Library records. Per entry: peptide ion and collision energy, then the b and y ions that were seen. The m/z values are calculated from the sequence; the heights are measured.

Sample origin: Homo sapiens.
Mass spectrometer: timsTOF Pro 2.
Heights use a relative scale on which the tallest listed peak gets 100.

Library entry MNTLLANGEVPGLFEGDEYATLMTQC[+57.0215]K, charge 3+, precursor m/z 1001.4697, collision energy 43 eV
246.091	40	b2
307.143	54	y2
347.138	17	b3
435.202	48	y3
441.215	28	y7++
460.222	46	b4
536.250	71	y4
558.265	34	y9++
573.307	74	b5
644.344	34	b6
667.290	53	y5
758.387	15	b7
780.374	36	y6
815.408	18	b8
846.866	26	y14++
881.422	51	y7
944.451	17	b9
952.459	41	y8
980.445	100	y17++
1029.979	19	y18++
1043.519	86	b10
1115.522	23	y9
1140.572	33	b11
1197.593	7	b12
1244.565	18	y10
1310.677	7	b13
1359.592	31	y11
1416.613	15	y12
1457.746	7	b14
1545.656	7	y13
1586.788	7	b15
1692.724	32	y14

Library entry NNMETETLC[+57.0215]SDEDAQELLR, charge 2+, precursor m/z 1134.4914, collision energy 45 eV
288.203	100	y2
401.287	33	y3
530.330	36	y4
590.224	98	b5
658.388	70	y5
719.266	70	b6
820.314	55	b7
844.452	73	y7
933.398	32	b8
1088.522	30	y9
1175.554	35	y10
1335.584	36	y11
1448.669	15	y12
1549.716	92	y13

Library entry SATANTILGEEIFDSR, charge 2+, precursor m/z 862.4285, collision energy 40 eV
260.124	15	b3
262.151	30	y2
331.161	17	b4
377.178	34	y3
445.204	28	b5
524.246	17	y4
546.252	34	b6
637.330	56	y5
659.336	9	b7
766.373	26	y6
829.441	7	b9
895.416	7	y7
952.437	100	y8
1065.521	32	y9
1087.527	9	b11
1178.605	42	y10
1279.653	15	y11
1347.679	40	b13
1393.696	30	y12
1464.733	43	y13
1565.781	15	y14

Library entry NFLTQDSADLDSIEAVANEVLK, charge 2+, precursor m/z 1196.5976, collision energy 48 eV
260.197	14	y2
262.119	25	b2
359.265	18	y3
375.203	36	b3
476.250	28	b4
602.351	75	y5
604.309	34	b5
673.388	100	y6
719.336	40	b6
772.456	33	y7
806.368	7	b7
843.493	24	y8
877.405	6	b8
972.536	39	y9
992.432	22	b9
1085.620	12	y10
1105.516	20	b10
1172.652	35	y11
1220.543	8	b11
1287.679	24	y12
1400.763	13	y13
1420.659	13	b13
1515.790	33	y14
1549.702	6	b14
1620.739	13	b15
1673.859	16	y16

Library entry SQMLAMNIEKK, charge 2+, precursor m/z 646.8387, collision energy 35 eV
275.208	73	y2
404.250	47	y3
531.260	87	b5
631.377	31	y5
762.418	62	y6
776.343	100	b7
833.455	22	y7
946.539	51	y8
1077.579	27	y9

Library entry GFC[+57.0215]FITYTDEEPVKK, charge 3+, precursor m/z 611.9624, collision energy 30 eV
365.128	29	b3
471.329	100	y4
512.196	12	b4
554.780	25	y9++
600.372	23	y5
605.304	60	y10++
661.846	25	y11++
729.414	76	y6
735.380	40	y12++
815.395	10	y13++
844.441	20	y7
945.489	35	y8
1108.552	32	y9
1209.600	20	y10
1322.684	26	y11

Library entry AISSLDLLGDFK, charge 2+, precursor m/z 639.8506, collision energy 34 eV
294.181	61	y2
359.193	34	b4
409.208	58	y3
466.230	16	y4
472.277	58	b5
579.314	33	y5
587.304	85	b6
692.398	72	y6
807.425	100	y7
920.509	42	y8
1094.573	45	y10

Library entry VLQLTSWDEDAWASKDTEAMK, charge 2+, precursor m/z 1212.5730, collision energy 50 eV
341.218	81	b3
349.190	76	y3
454.302	71	b4
555.350	84	b5
579.281	100	y5
694.308	16	y6
822.403	18	y7
909.435	24	y8
980.472	45	y9
1187.558	63	b10
1237.588	48	y11

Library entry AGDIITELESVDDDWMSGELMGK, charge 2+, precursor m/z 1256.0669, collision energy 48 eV
448.259	100	y4
470.261	64	b5
721.355	12	y7
813.435	68	b8
942.478	43	b9
1029.510	26	b10

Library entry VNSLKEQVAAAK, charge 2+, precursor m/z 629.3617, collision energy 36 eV
218.150	46	y2
716.394	100	y7
799.431	12	b7
844.489	23	y8
898.499	42	b8
969.536	13	b9
1044.605	31	y10